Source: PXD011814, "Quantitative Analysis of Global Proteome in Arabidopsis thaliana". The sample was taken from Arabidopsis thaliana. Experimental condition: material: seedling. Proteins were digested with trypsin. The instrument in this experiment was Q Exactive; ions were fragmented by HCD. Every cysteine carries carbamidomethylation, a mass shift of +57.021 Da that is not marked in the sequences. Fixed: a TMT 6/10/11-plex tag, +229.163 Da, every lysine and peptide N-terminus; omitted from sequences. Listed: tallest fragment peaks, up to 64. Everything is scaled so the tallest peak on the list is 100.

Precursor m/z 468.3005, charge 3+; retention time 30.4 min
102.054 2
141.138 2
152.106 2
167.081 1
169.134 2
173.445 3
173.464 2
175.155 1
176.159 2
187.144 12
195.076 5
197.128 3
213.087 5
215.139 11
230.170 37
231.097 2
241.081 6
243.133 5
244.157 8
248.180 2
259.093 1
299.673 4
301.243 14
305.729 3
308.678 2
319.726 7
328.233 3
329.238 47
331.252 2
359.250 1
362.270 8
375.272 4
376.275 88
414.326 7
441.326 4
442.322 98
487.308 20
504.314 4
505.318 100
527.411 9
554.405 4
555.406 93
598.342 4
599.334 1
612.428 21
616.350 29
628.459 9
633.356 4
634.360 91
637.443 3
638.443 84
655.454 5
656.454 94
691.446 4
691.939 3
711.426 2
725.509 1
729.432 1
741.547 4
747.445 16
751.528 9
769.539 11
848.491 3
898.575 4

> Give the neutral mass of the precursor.
Take the m/z, subtract 1.00728, multiply what remains by 3, and you get 1401.880 Da.

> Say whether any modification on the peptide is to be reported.
None to report.

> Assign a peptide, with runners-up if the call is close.
VLLTLEEK
Probability: 0.99

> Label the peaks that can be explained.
[(102.054, "E immonium"), (187.144, "internal LT-CO"), (197.128, "internal LT-H2O"), (215.139, "internal LT"), (230.170, "tag ion"), (231.097, "internal EE-CO"), (241.081, "internal EE-H2O"), (243.133, "internal LE"), (244.157, "y(2)-H2O 2+"), (259.093, "internal EE"), (301.243, "a(1)"), (308.678, "y(3)-H2O 2+"), (329.238, "b(1)"), (359.250, "y(1)-NH3"), (376.275, "y(1)"), (414.326, "a(2)"), (442.322, "b(2)"), (487.308, "y(2)-H2O"), (505.318, "y(2)"), (527.411, "a(3)"), (555.406, "b(3)"), (616.350, "y(3)-H2O"), (628.459, "a(4)"), (634.360, "y(3)"), (638.443, "b(4)-H2O"), (656.454, "b(4)"), (729.432, "y(4)-H2O"), (741.547, "a(5)"), (747.445, "y(4)"), (751.528, "b(5)-H2O"), (769.539, "b(5)"), (848.491, "y(5)"), (898.575, "b(6)")]

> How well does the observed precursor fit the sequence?
theoretical_mz=468.3022; error=-3.7 ppm.

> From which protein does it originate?
Glutathione S-transferase DHAR2 (DHAR2, Q9FRL8), residues 26 to 33; the same sequence is also encoded elsewhere (other genes: 1).

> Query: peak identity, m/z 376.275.
m/z 376.275: y(1), the last residue (K), charge 1+.